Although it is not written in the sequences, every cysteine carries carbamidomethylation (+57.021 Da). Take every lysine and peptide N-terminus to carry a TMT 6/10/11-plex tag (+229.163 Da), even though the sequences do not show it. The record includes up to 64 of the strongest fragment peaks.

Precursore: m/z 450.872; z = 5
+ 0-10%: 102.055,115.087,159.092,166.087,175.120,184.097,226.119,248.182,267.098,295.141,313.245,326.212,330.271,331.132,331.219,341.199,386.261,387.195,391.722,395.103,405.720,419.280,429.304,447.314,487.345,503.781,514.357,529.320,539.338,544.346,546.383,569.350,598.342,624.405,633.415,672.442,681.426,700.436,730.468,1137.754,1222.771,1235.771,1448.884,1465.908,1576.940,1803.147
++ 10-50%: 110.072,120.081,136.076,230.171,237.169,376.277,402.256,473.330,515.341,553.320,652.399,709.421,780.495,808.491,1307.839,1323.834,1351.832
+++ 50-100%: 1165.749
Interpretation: TALHGVKWPQSNPK, high
PTMs: only the fixed ones; Calculated mass: 2249.3253 Da; Intensity explained: 76%; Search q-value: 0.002; Measured neutral mass: 2249.324 Da; Residues whose order the peaks leave open: S11-N12
Assigned peaks: y1 (376.28); y2 (473.33); y2^2 (237.17); b1 (331.22); b2 (402.26); b3 (515.34); b4 (652.40); b5 (709.42); b6 (808.49); b7 (1165.75); b8 (1351.83); b9 (1448.88); b10 (1576.94); a3 (487.35); a4 (624.41); a5 (681.43); a6 (780.50); a7 (1137.75); a8 (1323.83); internal-PQ (226.12); internal-GVK (514.36); internal-KW (544.35); internal-GVKW (700.44); imm. H (110.07); imm. W (159.09); cleaved tag (230.17)

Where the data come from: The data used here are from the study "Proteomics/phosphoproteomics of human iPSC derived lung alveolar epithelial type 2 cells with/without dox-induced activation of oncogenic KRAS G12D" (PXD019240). Sample species: Homo sapiens. Sample conditions: strain: iPSC line with NKX2-1 GFP and SFTPC tdTomato reporters; material: iPSC-derived alveolar epithelial type 2 cells; genotype: doxycycline-inducible KRAS G12D in AAVS1; extract: whole proteome; tmt mix: doxycycline vs vehicle. Proteolysis: trypsin. Mass spectrometer: Q Exactive HF-X. These are deconvoluted peaks, so an ion of higher charge, the precursor included, can appear at its 1+ m/z.